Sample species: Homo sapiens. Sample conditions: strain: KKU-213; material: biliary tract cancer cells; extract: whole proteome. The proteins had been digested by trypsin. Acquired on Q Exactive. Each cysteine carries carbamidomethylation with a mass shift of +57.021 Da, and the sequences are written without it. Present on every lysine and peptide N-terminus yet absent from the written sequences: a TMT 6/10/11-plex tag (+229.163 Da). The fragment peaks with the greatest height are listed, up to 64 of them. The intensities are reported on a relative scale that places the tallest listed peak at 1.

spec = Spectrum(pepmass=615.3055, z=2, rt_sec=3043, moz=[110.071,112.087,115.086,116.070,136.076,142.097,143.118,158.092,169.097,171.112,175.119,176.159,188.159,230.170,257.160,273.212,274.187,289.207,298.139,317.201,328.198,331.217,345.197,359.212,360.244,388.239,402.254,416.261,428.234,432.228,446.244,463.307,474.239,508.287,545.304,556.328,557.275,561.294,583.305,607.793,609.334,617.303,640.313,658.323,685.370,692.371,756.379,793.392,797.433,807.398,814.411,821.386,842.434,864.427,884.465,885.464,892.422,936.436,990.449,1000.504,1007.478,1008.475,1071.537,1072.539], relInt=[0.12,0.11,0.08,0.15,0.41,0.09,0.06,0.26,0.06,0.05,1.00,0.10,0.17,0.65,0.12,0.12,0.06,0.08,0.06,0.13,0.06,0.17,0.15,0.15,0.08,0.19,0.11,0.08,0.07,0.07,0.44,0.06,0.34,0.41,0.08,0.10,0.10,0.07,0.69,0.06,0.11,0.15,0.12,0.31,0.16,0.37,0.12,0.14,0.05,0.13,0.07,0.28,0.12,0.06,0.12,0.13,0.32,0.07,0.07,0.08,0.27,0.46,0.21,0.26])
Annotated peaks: 175.119: y1+; 274.187: y2+; 508.287: y4+; 609.334: y5+; 359.212: b1+; 474.239: b2+; 158.092: y1-NH3+; 257.160: y2-NH3+; 328.198: y3-NH3+; 692.371: y6-CH4SO+; 807.398: y7-CH4SO+; 557.275: b3-CH4SO+; 658.323: b4-CH4SO+; 821.386: b5-CH4SO+; 892.422: b6-CH4SO+; 331.217: a1+; 446.244: a2+; 583.305: precursor-CH4SO++; 112.087: imm R-NH3; 136.076: imm Y; 230.170: cleaved tag
Ranked matches: {"EDM(+15.99)TYAVR": "99%"}
Modified residues: oxidation on M3; Elemental formula: C49[13C]4H85N12[15N]O18S; Precursor mass error: +0.3 ppm; Explained intensity: 56%; Bond coverage: 6 of 7; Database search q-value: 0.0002; Taxon: Homo sapiens; Measured neutral mass: 1228.596 Da; Order taken from the database: Y5-A6
Another precursor seems to contribute: SAPAEEQLR, 2+, precursor 615.34. Ions: 388.239: b2+; 416.261: y3+; 545.304: y4+; 556.328: b4+; 685.370: b5+; 814.411: b6+; 842.434: y7+